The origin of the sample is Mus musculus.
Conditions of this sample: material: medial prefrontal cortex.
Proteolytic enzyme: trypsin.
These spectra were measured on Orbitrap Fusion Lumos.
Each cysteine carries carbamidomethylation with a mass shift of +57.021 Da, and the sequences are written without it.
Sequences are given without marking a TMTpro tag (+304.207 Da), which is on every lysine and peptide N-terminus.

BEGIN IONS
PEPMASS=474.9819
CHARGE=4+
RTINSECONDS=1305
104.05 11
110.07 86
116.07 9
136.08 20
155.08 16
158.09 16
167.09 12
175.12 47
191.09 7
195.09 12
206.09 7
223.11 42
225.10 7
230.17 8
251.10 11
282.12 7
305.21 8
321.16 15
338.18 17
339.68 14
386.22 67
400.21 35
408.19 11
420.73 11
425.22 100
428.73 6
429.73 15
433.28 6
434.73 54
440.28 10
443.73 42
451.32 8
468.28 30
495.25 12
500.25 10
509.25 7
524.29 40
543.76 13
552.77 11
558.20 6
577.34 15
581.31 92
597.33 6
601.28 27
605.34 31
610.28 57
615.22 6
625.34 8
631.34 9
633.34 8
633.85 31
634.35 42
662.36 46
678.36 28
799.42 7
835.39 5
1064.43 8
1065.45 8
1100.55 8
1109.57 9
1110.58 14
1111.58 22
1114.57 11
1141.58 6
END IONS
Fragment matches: y3 (425.22); y5 (581.31); Imm-H (110.07); b8^2 (610.28); b5-H2O^2 (434.73); y1 (175.12); b3 (662.36); b5^2 (443.73); int. SY-CO (223.11); y4 (524.29); b4^2 (400.21); b2 (605.34); b1 (468.28); y6 (678.36); b8-H2O^2 (601.28); Imm-Y (136.08); y2 (338.18); y1-NH3 (158.09); int. PG (155.08); y2-NH3 (321.16); a2 (577.34); y6^2 (339.68); b7-H2O^2 (543.76); int. HG (195.09); int. HG-CO (167.09); Imm-M (104.05); int. SY (251.10); b7^2 (552.77); y3-NH3 (408.19); b6-H2O^2 (500.25); a1 (440.28); tag ion (305.21); b4 (799.42); b6^2 (509.25); int. GHS (282.12); int. HS (225.10)
Possible peptides:
1. YHGHSMSDPGVSYR (confident, 99%)
Formula: C76[13C]7H122N22[15N]2O25S
Theoretical neutral mass: 1895.8909 Da
Cleavages seen: 13 of 13
Protein: Pyruvate dehydrogenase E1 component subunit alpha, somatic form, mitochondrial (Pdha1, P35486)
Measured neutral mass: 1895.898 Da
Order taken from the database: none